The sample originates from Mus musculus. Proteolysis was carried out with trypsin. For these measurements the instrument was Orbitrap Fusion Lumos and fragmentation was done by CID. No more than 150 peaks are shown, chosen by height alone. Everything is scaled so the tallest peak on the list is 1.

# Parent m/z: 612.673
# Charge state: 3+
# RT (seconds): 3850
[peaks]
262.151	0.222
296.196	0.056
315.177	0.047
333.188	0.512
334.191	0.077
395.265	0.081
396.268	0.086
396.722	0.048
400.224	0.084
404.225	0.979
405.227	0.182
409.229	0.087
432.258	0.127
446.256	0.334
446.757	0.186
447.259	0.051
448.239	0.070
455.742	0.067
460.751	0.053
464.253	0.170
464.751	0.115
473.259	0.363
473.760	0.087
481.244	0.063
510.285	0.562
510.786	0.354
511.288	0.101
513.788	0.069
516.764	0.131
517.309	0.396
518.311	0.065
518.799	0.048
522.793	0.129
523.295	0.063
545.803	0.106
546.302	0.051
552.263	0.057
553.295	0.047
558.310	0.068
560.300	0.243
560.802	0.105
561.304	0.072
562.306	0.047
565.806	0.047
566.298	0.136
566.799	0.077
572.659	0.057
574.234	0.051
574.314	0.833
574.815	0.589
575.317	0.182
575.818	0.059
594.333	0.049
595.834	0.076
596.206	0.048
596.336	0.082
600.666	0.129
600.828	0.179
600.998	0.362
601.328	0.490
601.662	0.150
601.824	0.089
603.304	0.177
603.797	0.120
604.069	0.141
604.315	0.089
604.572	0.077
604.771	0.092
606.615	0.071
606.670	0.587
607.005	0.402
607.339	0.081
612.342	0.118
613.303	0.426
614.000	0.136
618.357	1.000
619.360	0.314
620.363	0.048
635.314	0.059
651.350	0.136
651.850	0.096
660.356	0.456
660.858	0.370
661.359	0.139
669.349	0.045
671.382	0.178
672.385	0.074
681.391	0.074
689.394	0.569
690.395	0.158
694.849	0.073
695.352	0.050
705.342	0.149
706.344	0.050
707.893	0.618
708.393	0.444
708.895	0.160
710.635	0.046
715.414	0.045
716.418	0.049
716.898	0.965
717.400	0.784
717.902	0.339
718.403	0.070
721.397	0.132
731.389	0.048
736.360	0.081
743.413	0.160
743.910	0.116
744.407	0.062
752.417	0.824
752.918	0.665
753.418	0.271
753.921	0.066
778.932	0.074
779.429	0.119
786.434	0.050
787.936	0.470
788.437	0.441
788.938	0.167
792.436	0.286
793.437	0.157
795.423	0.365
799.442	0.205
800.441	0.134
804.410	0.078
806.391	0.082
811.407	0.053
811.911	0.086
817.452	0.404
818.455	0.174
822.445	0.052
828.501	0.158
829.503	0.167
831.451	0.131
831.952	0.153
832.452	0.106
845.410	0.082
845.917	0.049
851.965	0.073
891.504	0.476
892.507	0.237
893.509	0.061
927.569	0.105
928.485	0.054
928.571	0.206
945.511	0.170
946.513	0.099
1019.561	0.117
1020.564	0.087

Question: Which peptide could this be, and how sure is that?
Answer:
1. AQLHSLAAVQQATIAASR, 0.99

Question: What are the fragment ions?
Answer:
262.151: y2
333.188: y3
404.225: y4
517.309: y5
618.357: y6
689.394: y7
817.452: y8
409.229: y8^2
945.511: y9
473.259: y9^2
522.793: y10^2
558.310: y11^2
721.397: b7
792.436: b8
396.722: b8^2
891.504: b9
446.256: b9^2
1019.561: b10
510.285: b10^2
574.314: b11^2
660.356: b13^2
716.898: b14^2
752.417: b15^2
787.936: b16^2
831.451: b17^2
315.177: y3-18
601.328: y6-17
671.382: y7-18
799.442: y8-18
400.224: y8-18^2
928.485: y9-17
464.253: y9-18^2
513.788: y10-18^2
565.806: b11-17^2
600.828: b12-18^2
651.350: b13-18^2
707.893: b14-18^2
743.413: b15-18^2
778.932: b16-18^2
779.429: b16-17^2
822.445: b17-18^2
606.670: prec-18^3
334.191: y3 M+1
405.227: y4 M+1
446.757: b9^2 M+1
447.259: b9^2 M+2
464.751: y9-18^2 M+1
473.760: y9^2 M+1
510.786: b10^2 M+1
511.288: b10^2 M+2
518.311: y5 M+1
523.295: y10^2 M+1
574.815: b11^2 M+1
575.317: b11^2 M+2
575.818: b11^2 M+3
607.005: prec-18^3 M+1
607.339: prec-18^3 M+2
619.360: y6 M+1
620.363: y6 M+2
651.850: b13-18^2 M+1
660.858: b13^2 M+1
661.359: b13^2 M+2
672.385: y7-18 M+1
690.395: y7 M+1
708.393: b14-18^2 M+1
708.895: b14-18^2 M+2
717.400: b14^2 M+1
717.902: b14^2 M+2
718.403: b14^2 M+3
743.910: b15-18^2 M+1
744.407: b15-18^2 M+2
752.918: b15^2 M+1
753.418: b15^2 M+2
753.921: b15^2 M+3
788.437: b16^2 M+1
788.938: b16^2 M+2
793.437: b8 M+1
800.441: y8-18 M+1
818.455: y8 M+1
831.952: b17^2 M+1
832.452: b17^2 M+2
892.507: b9 M+1
893.509: b9 M+2
946.513: y9 M+1
1020.564: b10 M+1

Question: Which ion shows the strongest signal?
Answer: That's y6 at m/z 618.357, in other words the last 6 residues (TIAASR), charge 1+.

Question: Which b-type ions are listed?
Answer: b7, b8, b9, b10, b11, b13, b14, b15, b16 and b17.

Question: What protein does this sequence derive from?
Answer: Polyhomeotic-like protein 1 (Phc1, Q64028), residues 65 to 82.

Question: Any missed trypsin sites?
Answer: There are none.